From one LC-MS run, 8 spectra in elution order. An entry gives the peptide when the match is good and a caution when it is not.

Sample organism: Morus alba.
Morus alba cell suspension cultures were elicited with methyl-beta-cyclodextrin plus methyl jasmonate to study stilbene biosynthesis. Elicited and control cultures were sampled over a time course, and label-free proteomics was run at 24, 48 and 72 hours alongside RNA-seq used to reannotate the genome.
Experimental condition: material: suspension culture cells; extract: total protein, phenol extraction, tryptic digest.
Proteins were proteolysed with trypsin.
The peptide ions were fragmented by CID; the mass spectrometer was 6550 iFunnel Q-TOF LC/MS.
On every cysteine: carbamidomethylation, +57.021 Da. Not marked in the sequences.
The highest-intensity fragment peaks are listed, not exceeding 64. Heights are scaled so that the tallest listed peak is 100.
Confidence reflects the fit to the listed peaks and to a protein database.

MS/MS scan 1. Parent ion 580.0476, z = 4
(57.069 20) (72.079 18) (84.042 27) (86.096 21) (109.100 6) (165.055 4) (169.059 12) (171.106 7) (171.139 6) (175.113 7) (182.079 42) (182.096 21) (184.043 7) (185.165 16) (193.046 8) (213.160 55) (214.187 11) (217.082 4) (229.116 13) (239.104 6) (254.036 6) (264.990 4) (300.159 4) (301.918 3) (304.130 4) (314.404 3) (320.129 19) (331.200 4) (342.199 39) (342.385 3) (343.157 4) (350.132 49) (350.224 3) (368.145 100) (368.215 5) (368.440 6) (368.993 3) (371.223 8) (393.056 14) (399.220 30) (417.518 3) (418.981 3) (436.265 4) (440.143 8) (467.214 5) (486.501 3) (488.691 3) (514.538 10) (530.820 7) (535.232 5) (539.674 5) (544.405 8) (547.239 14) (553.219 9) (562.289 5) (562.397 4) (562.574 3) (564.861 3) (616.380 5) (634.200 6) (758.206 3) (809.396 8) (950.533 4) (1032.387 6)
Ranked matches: no confident match

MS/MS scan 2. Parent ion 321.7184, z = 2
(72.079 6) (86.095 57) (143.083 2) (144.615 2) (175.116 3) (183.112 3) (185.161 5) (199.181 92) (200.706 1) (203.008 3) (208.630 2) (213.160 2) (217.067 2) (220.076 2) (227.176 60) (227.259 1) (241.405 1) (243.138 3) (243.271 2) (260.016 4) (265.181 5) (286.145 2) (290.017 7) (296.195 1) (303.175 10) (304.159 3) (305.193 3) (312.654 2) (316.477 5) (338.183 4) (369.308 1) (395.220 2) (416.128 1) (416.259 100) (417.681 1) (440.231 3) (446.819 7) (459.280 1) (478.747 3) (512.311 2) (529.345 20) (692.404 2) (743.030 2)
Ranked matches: no reliable match

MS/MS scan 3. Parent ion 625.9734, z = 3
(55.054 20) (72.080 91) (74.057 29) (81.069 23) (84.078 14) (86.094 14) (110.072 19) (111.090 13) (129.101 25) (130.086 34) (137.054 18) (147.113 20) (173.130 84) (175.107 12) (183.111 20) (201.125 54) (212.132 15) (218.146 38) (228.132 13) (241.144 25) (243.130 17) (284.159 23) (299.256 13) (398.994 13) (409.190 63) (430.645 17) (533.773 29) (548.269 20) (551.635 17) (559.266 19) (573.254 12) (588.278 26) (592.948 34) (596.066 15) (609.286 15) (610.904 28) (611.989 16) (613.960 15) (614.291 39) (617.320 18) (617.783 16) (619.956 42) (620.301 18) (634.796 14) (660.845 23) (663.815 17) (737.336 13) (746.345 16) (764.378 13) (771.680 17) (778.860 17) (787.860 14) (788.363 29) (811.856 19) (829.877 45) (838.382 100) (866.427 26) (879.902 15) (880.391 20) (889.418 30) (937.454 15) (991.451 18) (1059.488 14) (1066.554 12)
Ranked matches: not identified

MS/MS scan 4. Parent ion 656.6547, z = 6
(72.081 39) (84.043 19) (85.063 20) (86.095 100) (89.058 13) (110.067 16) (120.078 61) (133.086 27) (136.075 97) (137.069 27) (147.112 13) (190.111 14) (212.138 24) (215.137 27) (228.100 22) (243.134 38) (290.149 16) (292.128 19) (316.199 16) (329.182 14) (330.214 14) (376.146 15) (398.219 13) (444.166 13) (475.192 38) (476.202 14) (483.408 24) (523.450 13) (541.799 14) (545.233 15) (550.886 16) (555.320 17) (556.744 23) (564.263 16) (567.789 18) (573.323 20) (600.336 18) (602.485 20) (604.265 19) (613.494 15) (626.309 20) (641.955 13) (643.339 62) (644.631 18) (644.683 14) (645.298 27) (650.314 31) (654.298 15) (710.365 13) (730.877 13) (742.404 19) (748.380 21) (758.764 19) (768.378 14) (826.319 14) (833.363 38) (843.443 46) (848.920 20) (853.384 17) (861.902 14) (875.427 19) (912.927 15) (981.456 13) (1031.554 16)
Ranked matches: unassigned

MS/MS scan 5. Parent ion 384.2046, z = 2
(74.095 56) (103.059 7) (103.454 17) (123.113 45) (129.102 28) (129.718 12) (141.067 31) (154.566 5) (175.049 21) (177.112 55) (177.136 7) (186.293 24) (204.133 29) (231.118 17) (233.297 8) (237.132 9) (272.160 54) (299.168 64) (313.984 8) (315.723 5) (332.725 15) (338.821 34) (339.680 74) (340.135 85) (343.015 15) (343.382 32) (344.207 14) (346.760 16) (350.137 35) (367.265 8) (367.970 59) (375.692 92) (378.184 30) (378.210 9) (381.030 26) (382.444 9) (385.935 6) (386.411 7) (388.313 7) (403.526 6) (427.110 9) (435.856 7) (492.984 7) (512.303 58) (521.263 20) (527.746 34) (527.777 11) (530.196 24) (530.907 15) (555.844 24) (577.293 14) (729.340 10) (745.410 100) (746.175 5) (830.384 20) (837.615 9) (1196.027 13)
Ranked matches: unidentified

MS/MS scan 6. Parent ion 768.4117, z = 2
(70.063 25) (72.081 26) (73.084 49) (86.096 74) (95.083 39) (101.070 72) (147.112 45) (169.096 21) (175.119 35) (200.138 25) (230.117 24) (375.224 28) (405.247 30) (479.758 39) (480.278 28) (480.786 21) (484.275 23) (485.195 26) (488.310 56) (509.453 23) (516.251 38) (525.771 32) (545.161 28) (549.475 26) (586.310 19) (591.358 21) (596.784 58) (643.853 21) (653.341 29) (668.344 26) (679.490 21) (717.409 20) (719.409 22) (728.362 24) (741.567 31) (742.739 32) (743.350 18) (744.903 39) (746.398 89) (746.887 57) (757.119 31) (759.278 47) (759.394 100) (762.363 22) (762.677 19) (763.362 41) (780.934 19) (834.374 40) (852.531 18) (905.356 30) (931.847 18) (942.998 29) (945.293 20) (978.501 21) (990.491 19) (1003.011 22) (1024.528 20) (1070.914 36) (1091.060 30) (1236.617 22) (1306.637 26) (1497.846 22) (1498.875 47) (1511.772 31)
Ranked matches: no reliable match

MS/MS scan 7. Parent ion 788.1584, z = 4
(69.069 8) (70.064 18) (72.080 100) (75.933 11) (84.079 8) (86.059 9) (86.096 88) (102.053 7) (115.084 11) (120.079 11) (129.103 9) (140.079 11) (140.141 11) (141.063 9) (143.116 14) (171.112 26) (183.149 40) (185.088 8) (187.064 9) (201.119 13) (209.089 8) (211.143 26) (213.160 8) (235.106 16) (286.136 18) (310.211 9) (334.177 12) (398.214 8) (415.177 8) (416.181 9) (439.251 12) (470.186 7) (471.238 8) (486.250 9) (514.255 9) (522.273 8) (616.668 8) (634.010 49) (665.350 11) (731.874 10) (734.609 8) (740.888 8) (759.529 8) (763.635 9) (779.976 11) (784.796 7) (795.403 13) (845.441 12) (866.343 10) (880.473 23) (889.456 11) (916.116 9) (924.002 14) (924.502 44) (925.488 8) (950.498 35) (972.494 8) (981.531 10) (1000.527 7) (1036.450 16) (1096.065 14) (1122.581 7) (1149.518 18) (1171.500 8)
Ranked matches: no reliable match

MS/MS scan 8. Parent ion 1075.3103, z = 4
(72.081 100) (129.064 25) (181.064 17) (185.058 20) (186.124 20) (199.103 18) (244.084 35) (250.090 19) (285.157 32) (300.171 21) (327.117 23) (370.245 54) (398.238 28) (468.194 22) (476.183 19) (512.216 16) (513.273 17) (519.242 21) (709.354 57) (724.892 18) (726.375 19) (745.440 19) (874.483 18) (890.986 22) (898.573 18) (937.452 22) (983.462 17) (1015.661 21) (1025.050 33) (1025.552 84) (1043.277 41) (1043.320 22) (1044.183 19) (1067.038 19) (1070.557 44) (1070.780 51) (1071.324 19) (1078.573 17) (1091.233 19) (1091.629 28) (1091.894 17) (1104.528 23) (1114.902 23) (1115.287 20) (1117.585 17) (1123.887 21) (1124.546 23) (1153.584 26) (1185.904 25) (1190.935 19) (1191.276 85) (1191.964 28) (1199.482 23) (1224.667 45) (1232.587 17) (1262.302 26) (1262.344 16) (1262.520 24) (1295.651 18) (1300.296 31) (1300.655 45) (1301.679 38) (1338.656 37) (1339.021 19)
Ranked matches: unassigned